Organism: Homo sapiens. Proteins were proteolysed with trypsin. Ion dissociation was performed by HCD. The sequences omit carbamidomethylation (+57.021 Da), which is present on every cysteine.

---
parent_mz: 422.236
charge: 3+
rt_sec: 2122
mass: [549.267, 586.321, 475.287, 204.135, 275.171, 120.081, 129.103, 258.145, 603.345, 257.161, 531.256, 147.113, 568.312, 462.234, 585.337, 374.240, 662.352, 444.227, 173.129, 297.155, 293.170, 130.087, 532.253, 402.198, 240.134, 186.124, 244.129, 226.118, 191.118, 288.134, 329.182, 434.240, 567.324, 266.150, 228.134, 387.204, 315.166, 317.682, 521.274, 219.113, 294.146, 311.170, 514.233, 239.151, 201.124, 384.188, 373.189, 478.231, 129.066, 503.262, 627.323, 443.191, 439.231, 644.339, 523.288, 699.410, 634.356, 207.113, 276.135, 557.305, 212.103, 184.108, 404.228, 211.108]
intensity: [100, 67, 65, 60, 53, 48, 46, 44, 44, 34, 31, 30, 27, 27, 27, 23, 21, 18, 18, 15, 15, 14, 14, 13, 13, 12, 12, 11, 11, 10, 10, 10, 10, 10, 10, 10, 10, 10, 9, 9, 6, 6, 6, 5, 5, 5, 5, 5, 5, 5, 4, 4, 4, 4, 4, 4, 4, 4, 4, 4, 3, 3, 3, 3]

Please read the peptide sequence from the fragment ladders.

The precursor at m/z 422.236 with charge 3+ has a neutral mass of 1263.686 Da.

y series | from C-terminus | start H2O + H+ (19.018):
y1 147.113: +128.095 = K
y2 275.171: +128.058 = Q
y3 374.240: +99.069 = V
y4 475.287: +101.047 = T
y5 603.345: +128.058 = Q
Remaining mass between the last y ion and MH+: 661.35 = a gap (residues unknown)

b ladder, read from the N-terminal end, beginning with a proton (1.007):
b2 244.129: +243.122 = a gap that may be D + K, or R + S (this step gives no order)
b3 315.166: +71.037 = A
b4 402.198: +87.032 = S
b5 549.267: +147.069 = F
b6 662.352: +113.085 = L/I

These steps get as far as <gap 243.122>ASFLQTVQK, leaving the gaps open. Each L may be isoleucine.

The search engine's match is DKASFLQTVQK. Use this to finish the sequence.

DK weighs 243.122, for the gap of 243.122.
Peptide mass: 1263.682 Da (calculated).

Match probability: 0.99
Peaks accounted for:
  147.113 y1
  275.171 y2
  374.240 y3
  475.287 y4
  603.345 y5
  244.129 b2
  315.166 b3
  402.198 b4
  549.267 b5
  662.352 b6
  129.103 y1-H2O
  130.087 y1-NH3
  257.161 y2-H2O
  258.145 y2-NH3
  585.337 y5-H2O
  586.321 y5-NH3
  293.170 y5-H2O 2+
  699.410 y6-NH3
  226.118 b2-H2O
  297.155 b3-H2O
  384.188 b4-H2O
  531.256 b5-H2O
  644.339 b6-H2O
  521.274 a5
  634.356 a6
  173.129 int TV-CO
  201.124 int TV
  228.134 int VQ
  311.170 int QTV-H2O
  329.182 int QTV
  434.240 int KASF
  120.081 immonium F